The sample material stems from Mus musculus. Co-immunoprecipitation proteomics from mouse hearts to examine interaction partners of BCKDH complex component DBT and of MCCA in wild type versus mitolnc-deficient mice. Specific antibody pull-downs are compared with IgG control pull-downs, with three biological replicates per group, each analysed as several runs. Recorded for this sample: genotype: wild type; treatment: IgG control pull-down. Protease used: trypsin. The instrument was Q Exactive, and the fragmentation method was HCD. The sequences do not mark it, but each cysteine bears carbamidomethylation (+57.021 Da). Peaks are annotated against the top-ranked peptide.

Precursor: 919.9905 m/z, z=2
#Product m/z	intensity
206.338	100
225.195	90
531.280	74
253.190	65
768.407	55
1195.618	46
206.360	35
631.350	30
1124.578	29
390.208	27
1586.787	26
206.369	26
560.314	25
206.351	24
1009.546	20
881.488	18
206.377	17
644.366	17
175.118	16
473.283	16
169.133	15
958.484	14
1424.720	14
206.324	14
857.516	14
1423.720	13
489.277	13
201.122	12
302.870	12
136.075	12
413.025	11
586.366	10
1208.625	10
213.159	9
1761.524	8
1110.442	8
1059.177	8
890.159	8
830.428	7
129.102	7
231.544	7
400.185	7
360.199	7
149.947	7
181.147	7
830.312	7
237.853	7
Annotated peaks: {"a2": 225.195, "b4": 531.280, "b2": 253.190, "y8": 768.407, "y12": 1195.618, "y7": 631.350, "y11": 1124.578, "y4": 390.208, "y15": 1586.787, "y6": 560.314, "y10": 1009.546, "y9": 881.488, "b5": 644.366, "y1": 175.118, "b8": 958.484, "y14 M+1": 1424.720, "y14": 1423.720, "y5": 489.277, "imm. Y": 136.075, "b10": 1208.625, "b7": 830.428}
Best match: (+26)-LLYDLADQLHAAVGASR, probability 85%; none of these, probability 15%
PTMs: an acetaldehyde adduct on the N-terminus; Error: -1.2 ppm; Intensity explained: 61%; Backbone bonds with an ion: 13 of 16; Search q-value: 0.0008; Protein: Electron transfer flavoprotein subunit alpha, mitochondrial (Etfa, Q99LC5)